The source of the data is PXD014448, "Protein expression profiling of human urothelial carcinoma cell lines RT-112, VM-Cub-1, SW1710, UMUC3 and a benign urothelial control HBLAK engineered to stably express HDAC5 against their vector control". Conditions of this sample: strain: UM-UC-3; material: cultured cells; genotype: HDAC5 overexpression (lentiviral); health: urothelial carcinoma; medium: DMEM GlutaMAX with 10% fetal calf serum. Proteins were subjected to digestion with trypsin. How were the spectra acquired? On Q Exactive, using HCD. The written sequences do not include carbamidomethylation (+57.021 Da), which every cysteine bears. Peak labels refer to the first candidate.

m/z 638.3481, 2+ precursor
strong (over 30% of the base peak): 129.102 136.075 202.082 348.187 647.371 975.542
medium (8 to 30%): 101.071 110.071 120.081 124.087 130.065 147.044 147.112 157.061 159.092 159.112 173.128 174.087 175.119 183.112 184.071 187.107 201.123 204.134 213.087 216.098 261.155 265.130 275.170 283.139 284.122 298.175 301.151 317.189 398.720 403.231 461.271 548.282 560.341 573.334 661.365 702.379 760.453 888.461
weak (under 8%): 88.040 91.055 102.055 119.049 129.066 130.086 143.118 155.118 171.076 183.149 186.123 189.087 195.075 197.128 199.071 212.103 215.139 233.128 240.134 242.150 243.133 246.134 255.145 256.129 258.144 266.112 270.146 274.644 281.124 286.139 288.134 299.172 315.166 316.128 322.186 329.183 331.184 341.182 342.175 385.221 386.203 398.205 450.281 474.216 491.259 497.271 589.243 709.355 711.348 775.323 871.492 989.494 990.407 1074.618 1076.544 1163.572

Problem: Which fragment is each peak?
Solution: y1 (147.11); y2 (204.13); y3 (261.16); y4 (348.19); y5 (461.27); y6 (560.34); y7 (647.37); y8 (760.45); y10 (975.54); y11 (1074.62); b2 (202.08); b3 (301.15); y1-H2O (129.10); y1-NH3 (130.09); y2-H2O (186.12); y2-NH3 (187.11); y9-NH3 (871.49); b2-H2O (184.07); b3-H2O (283.14); b3-NH3 (284.12); a2 (174.09); internal LSG-H2O (240.13); internal LSG (258.14); internal VSQ (315.17); internal SQI (329.18); Q immonium (101.07)

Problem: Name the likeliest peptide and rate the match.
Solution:
1) NSVSQISVLSGGK [high, 99%]